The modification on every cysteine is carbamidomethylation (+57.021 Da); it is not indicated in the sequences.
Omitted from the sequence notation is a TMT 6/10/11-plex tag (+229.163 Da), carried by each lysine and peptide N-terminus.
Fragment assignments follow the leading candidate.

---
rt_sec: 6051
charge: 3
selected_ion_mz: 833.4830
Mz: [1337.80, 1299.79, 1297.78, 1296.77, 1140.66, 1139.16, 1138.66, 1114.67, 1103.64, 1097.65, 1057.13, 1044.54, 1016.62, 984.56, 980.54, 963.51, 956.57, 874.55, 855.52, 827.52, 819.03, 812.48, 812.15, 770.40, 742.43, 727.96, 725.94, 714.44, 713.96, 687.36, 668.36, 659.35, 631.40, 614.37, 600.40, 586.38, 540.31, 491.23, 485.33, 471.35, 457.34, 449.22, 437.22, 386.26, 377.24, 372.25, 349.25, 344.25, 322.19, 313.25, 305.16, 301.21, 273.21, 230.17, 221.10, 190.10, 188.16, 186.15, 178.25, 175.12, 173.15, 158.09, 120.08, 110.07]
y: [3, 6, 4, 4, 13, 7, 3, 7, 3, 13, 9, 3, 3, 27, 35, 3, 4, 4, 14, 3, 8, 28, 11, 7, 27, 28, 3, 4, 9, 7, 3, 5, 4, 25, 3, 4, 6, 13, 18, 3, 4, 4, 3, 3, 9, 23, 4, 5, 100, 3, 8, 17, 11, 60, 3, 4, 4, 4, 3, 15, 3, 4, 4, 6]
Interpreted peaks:
175.12	y1
322.19	y2
437.22	y3
687.36	y5
1044.54	y8
301.21	b1
372.25	b2
485.33	b3
614.37	b4
742.43	b5
855.52	b6
984.56	b7
1097.65	b8
727.96	b9++
158.09	y1-NH3
305.16	y2-NH3
770.40	y6-CH4SO
980.54	y8-CH4SO
1337.80	y9-CH4SO
273.21	a1
344.25	a2
457.34	a3
586.38	a4
714.44	a5
827.52	a6
956.57	a7
812.15	precursor-CH4SO+++
471.35	int LK
600.40	int ELK
110.07	imm H
120.08	imm F
230.17	intact tag
812.48	precursor-CH4SO+++ isotope
Proposed sequence: AALEQLELKPIM[+15.9949]HLDFR
Certainty: almost certain
Close rivals: none
Modified residues: oxidation on M12
Calculated mass: 2497.4132 Da
Intensity explained: 77%
Cleavages seen: 13 of 16
Protein match: Nicotinate-nucleotide--dimethylbenzimidazole phosphoribosyltransferase (cobT, B8G2F3)
Organism: Desulfitobacterium hafniense
Precursor neutral mass: 2497.427 Da
Order not shown by the fragments: P10-M12, H13-L14

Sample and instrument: Sample organism: Desulfitobacterium hafniense DCB-2. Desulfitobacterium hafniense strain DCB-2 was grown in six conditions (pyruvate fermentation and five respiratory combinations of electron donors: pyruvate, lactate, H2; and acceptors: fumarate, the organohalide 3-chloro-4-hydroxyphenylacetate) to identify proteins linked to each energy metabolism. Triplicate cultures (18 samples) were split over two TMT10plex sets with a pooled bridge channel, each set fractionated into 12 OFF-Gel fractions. Recorded for this sample: strain: DCB-2; material: cells; extract: OFF-Gel peptide fraction; fraction: 05. The proteins underwent trypsin digestion. Instrument: Orbitrap Fusion Lumos (fragmentation by HCD).